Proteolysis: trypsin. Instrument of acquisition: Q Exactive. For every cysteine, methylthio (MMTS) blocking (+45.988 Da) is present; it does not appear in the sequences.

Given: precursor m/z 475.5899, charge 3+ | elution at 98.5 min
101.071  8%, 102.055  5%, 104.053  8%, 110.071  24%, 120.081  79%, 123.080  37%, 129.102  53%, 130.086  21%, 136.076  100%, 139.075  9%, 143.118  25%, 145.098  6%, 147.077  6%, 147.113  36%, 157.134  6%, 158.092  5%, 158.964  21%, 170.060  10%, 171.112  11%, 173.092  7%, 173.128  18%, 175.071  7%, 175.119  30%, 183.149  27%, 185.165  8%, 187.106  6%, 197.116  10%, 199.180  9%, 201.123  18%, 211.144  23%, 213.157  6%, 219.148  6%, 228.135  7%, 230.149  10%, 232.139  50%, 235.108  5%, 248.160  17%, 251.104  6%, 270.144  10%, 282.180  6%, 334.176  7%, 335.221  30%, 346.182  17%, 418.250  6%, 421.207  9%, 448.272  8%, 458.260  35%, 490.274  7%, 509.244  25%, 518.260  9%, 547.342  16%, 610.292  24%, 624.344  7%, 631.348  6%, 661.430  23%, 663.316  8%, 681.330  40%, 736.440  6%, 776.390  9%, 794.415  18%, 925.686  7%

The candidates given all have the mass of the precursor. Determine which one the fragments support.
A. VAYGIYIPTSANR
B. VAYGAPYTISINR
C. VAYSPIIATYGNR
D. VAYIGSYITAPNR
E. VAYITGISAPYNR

It is C, VAYSPIIATYGNR.

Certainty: 99%
Fragment annotation: imm. Y (136.076); a2 (143.118); y1-NH3 (158.092); b2 (171.112); y1 (175.119); b3 (334.176); y3 (346.182); b4 (421.207); y4 (509.244); b5 (518.260); y5 (610.292); b6 (631.348); y6-H2O (663.316); y6 (681.330); y7 (794.415)